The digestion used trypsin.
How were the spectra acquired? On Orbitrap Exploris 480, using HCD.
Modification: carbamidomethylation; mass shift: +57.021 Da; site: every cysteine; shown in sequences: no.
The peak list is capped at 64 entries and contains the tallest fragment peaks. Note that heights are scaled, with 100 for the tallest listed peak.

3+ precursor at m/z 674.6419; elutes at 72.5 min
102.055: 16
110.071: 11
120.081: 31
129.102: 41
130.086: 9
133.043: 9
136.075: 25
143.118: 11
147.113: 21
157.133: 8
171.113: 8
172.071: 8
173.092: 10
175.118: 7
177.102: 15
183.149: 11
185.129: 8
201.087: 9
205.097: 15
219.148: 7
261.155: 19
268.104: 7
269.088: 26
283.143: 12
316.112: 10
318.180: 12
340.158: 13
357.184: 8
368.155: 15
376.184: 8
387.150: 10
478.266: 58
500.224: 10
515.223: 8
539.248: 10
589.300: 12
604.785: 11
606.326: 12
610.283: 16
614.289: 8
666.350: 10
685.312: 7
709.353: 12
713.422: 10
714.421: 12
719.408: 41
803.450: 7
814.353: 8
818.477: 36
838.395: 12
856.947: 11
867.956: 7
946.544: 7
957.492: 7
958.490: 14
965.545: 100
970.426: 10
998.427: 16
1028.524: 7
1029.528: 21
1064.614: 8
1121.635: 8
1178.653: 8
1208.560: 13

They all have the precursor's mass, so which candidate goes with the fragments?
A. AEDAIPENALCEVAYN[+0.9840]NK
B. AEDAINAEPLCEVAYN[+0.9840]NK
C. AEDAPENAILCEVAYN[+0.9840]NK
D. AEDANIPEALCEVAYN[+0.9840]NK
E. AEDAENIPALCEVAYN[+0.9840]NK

The peptide is AEDAINAEPLCEVAYN[+0.9840]NK (B).

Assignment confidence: very likely
Peak assignments:
ion	m/z
y1	147.113
y2	261.155
y3	376.184
y4	539.248
y5	610.283
y6	709.353
y7	838.395
y8	998.427
y10	1208.560
y10^2	604.785
b2	201.087
b3	316.112
b4	387.150
b7	685.312
b8	814.353
y1-H2O	129.102
y1-NH3	130.086
a2	173.092
imm(E)	102.055
imm(C(cam))	133.043
imm(Y)	136.075